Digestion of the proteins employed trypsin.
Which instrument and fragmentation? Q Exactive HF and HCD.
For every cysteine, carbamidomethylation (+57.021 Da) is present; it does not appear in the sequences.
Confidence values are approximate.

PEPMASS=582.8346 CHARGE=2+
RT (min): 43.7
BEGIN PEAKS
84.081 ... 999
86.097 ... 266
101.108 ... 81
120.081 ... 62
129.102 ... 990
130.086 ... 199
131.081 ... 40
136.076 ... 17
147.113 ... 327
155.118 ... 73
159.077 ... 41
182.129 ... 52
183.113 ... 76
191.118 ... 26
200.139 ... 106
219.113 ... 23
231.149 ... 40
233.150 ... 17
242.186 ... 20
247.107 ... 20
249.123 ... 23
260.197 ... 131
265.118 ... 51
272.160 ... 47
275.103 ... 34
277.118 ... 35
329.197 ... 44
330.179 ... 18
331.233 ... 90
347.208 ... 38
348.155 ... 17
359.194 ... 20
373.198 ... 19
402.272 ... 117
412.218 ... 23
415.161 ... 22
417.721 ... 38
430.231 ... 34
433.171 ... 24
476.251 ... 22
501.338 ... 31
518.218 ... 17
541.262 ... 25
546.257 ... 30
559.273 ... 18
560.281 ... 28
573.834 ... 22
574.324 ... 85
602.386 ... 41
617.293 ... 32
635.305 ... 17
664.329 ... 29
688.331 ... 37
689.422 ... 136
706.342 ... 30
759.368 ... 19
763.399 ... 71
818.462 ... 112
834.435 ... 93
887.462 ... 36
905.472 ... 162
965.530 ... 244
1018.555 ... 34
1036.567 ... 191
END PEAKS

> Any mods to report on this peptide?
None to report.

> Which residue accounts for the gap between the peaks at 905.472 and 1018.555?
Gap 113.083: leucine or isoleucine (L/I), residue mass 113.084.

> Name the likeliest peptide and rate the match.
1. KAFESTVAAIK - 0.99

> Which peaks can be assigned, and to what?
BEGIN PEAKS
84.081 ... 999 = imm K-NH3
86.097 ... 266 = imm L/I
101.108 ... 81 = a1
120.081 ... 62 = imm F
129.102 ... 990 = y1-H2O
130.086 ... 199 = y1-NH3
131.081 ... 40 = ?
136.076 ... 17 = ?
147.113 ... 327 = y1
155.118 ... 73 = ?
159.077 ... 41 = ?
182.129 ... 52 = b2-H2O
183.113 ... 76 = b2-NH3
191.118 ... 26 = int. AF-CO
200.139 ... 106 = b2
219.113 ... 23 = int. AF
231.149 ... 40 = ?
233.150 ... 17 = ?
242.186 ... 20 = y2-H2O
247.107 ... 20 = ?
249.123 ... 23 = int. FE-CO
260.197 ... 131 = y2
265.118 ... 51 = ?
272.160 ... 47 = int. TVA
275.103 ... 34 = ?
277.118 ... 35 = int. FE
329.197 ... 44 = b3-H2O
330.179 ... 18 = b3-NH3
331.233 ... 90 = y3
347.208 ... 38 = b3
348.155 ... 17 = int. AFE
359.194 ... 20 = int. STVA
373.198 ... 19 = b7-H2O^2
402.272 ... 117 = y4
412.218 ... 23 = ?
415.161 ... 22 = ?
417.721 ... 38 = b8^2
430.231 ... 34 = ?
433.171 ... 24 = ?
476.251 ... 22 = b4
501.338 ... 31 = y5
518.218 ... 17 = ?
541.262 ... 25 = ?
546.257 ... 30 = b5-NH3
559.273 ... 18 = ?
560.281 ... 28 = ?
573.834 ... 22 = p-H2O^2
574.324 ... 85 = p-NH3^2
602.386 ... 41 = y6
617.293 ... 32 = ?
635.305 ... 17 = ?
664.329 ... 29 = b6
688.331 ... 37 = ?
689.422 ... 136 = y7
706.342 ... 30 = ?
759.368 ... 19 = ?
763.399 ... 71 = b7
818.462 ... 112 = y8
834.435 ... 93 = b8
887.462 ... 36 = b9-H2O
905.472 ... 162 = b9
965.530 ... 244 = y9
1018.555 ... 34 = b10
1036.567 ... 191 = y10
END PEAKS

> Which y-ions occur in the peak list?
y1, y2, y3, y4, y5, y6, y7, y8, y9 and y10.

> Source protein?
DNA-binding protein, HU family (PBR_2891, D8DT29), residues 26 to 36.

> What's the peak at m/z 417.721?
The ion b8^2 gives the peak at m/z 417.721; it corresponds to the first 8 residues (KAFESTVA), charge 2+.